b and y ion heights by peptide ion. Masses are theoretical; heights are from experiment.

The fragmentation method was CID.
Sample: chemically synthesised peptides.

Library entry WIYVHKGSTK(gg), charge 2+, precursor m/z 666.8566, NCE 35
261.156 140 y1
300.171 350 b2
362.203 110 y2
386.209 110 y6 2+
414.232 20 b6 2+
435.743 40 y7 2+
449.235 60 y3
463.234 390 b3
486.259 10 b8 2+
506.257 140 y4
517.275 819 y8 2+
536.782 60 b9 2+
562.302 80 b4
573.817 210 y9 2+
634.352 470 y5
699.361 160 b5
771.411 939 y6
827.456 170 b6
870.479 519 y7
884.478 40 b7
971.510 110 b8
1033.542 999 y8
1072.557 100 b9
1146.627 20 y9

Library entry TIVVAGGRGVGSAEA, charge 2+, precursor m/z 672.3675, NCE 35
219.098 40 y2
290.135 60 y3
377.167 50 y4
434.188 290 y5
455.777 10 b10 2+
466.233 140 y11 2+
484.313 200 b5
527.804 60 b12 2+
533.257 30 y6
541.334 100 b6
563.322 60 b13 2+
590.278 160 y7
598.356 20 b7
627.844 609 b14 2+
746.379 40 y8
754.457 240 b8
803.401 220 y9
811.478 60 b9
860.422 779 y10
910.547 999 b10
967.568 220 b11
1054.600 180 b12
1125.637 250 b13

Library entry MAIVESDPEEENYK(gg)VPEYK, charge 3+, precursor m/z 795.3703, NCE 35
310.176 130 y2
316.169 410 b3
318.174 20 y5 2+
415.237 180 b4
439.219 30 y3
520.774 40 y7 2+
536.271 909 y4
544.280 170 b5
577.796 40 y8 2+
631.312 60 b6
635.340 200 y5
642.317 40 y9 2+
706.838 50 y10 2+
746.339 180 b7
771.360 20 y11 2+
819.886 559 y12 2+
875.385 40 b14 2+
877.478 599 y6
920.915 639 y14 2+
924.920 50 b15 2+
972.434 30 b9
973.446 20 b16 2+
985.437 929 y15 2+
1034.971 999 y16 2+
1037.967 50 b17 2+
1040.541 30 y7
1091.513 490 y17 2+
1101.477 30 b10
1119.499 20 b18 2+
1127.031 290 y18 2+
1154.584 30 y8
1230.519 30 b11
1283.627 30 y9
1344.562 20 b12
1412.669 10 y10
1507.626 30 b13
1638.765 30 y12

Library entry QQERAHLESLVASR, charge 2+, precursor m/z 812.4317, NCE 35
540.265 166 b9 2+
542.268 166 b4
545.341 166 y5
613.305 500 b5
619.852 999 y11 2+
632.373 999 y6
646.341 166 b11 2+
681.860 333 b12 2+
684.373 500 y12 2+
725.376 166 b13 2+
748.402 833 y13 2+
750.364 333 b6
761.415 333 y7
874.499 333 y8
992.491 500 b8
1011.558 500 y9
1082.595 500 y10
1449.745 166 b13